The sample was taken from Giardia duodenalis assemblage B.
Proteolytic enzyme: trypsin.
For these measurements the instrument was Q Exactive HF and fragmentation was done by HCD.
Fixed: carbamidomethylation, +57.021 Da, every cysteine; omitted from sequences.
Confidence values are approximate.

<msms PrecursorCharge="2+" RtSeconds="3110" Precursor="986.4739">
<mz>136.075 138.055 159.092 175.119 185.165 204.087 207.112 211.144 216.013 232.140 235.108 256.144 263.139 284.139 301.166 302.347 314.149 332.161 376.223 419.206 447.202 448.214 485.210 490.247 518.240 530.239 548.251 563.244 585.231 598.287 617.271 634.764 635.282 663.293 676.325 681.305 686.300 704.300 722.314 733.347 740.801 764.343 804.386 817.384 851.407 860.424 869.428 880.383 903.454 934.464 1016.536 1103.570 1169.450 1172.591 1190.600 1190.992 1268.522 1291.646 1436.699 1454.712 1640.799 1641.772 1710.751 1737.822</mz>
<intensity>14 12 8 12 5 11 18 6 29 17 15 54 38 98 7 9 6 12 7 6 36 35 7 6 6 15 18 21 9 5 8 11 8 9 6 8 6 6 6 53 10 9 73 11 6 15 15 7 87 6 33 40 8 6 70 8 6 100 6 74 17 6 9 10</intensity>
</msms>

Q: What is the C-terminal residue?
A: It is arginine (R).

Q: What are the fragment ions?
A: y13 (1291.646) | internal PW (284.139) | y9 (903.454) | y14 (1454.712) | y8 (804.386) | y12 (1190.600) | internal PW-CO (256.144) | y7 (733.347) | y11 (1103.570) | internal PWY (447.202) | y4 (448.214) | y10 (1016.536) | y5 (563.244) | a2 (207.112) | internal PWYT (548.251) | y2 (232.140) | y15 (1640.799) | b2 (235.108) | y16-H2O++ (860.424) | y16++ (869.428) | Imm-Y (136.075) | y1 (175.119) | b3 (332.161) | b5-H2O (663.293) | b6-H2O (764.343) | b5 (681.305) | internal PWYTS (635.282) | Imm-W (159.092) | y14-H2O (1436.699) | b3-H2O (314.149) | y12-H2O (1172.591) | b4 (518.240) | internal PWYTSS (722.314) | a4 (490.247) | y6 (676.325)

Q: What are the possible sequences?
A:
#1 SFPWYTSSIVAGIDSEGR [very high, 99%]

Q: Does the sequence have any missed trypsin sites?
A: No missed sites.

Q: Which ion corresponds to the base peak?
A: The ion y13 gives the peak at m/z 1291.646; it corresponds to the last 13 residues (TSSIVAGIDSEGR), charge 1+.

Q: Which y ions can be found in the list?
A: y1, y2, y4, y5, y6, y7, y8, y9, y10, y11, y12, y13, y14, y15 and y16.

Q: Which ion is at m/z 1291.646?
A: Peak m/z 1291.646 -> y13: the last 13 residues (TSSIVAGIDSEGR), charge 1+.